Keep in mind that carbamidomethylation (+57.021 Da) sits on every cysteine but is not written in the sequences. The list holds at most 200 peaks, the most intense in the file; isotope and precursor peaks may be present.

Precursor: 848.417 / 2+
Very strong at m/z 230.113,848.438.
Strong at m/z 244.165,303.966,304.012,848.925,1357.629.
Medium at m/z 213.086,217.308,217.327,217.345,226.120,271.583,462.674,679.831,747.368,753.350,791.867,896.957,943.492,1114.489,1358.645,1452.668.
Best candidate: LPQPSDDPVSLMGDPK
Confidence: probable, 90%
Modified residues: none
Matched intensity: 27%
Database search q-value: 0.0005
Order not shown by the fragments: P2-Q3, P4-D7, P8-V9, S10-D14, P15-K16
Labelled peaks: 244.165: y2 | 747.368: y7 | 791.867: y15^2+ | 943.492: y9 | 1357.629: y13 | 1452.668: b14

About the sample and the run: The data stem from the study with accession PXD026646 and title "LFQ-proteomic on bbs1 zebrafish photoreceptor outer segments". organism=Danio rerio. Experimental condition: material: photoreceptor outer segments (retina); genotype: bbs1 knockout; time: adult, 5 months; extract: sucrose gradient enriched outer segments. Peptides were generated by digestion with trypsin. Spectra were acquired by HCD fragmentation; the instrument was Q Exactive HF.